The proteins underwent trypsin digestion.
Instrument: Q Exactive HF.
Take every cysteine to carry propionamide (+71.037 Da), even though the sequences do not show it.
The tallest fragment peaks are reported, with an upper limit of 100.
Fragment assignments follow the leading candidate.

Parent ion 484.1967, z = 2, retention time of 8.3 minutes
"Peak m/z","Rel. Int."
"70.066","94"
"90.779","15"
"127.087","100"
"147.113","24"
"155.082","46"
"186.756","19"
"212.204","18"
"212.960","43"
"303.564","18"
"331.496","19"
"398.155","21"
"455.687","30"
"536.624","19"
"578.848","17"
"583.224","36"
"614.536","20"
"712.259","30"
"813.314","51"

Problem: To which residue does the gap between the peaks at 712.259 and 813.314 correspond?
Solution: The observed gap, 101.055, agrees with the residue mass of threonine (T), 101.048.

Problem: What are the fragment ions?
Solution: 147.113 = y1 +K, 583.224 = y4 +M[Oxidation]CD, 712.259 = y5 +E, 813.314 = y6 +T, 455.687 = y7^2+ +P, 155.082 = b2 +GP, 398.155 = y6-18^2+, 127.087 = a2, 70.066 = imm(P)

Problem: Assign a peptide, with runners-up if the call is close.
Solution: GPTEM[Oxidation]CDK (confidence 99%)

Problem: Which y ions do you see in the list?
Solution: y1, y4, y5, y6 and y7.